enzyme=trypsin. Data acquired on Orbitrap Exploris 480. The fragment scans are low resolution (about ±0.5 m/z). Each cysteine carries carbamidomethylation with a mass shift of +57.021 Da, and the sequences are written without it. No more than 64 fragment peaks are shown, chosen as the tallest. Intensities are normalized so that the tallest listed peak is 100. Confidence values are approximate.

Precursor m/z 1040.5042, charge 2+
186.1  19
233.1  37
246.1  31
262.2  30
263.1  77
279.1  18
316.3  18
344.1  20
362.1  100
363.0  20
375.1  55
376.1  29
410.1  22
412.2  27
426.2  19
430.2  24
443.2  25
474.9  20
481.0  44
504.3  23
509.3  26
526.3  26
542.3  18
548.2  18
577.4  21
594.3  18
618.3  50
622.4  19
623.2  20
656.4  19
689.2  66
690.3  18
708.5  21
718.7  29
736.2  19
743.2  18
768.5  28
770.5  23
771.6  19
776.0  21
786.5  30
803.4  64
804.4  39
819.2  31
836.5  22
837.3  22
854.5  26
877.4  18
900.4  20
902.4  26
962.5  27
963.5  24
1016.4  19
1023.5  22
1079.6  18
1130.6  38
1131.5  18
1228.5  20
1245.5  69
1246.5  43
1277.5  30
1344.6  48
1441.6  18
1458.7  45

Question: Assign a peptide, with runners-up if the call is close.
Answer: FDVFLNVDNNVNANELDK
How sure: 99%

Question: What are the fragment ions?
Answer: 262.2: y2; 263.1: b2; 344.1: b3-H2O; 362.1: b3; 363.0: b3 iso1; 375.1: y3; 504.3: y4; 509.3: b4; 594.3: a5; 618.3: y5; 622.4: b5; 689.2: y6; 690.3: y6 iso1; 736.2: b6; 786.5: y14++; 803.4: y7; 804.4: y7 iso1; 902.4: y8; 1016.4: y9; 1130.6: y10; 1131.5: y10 iso1; 1228.5: y11-NH3; 1245.5: y11; 1246.5: y11 iso1; 1277.5: b11; 1344.6: y12; 1441.6: y13-NH3; 1458.7: y13

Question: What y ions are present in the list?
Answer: y2, y3, y4, y5, y6, y7, y8, y9, y10, y11, y12, y13 and y14.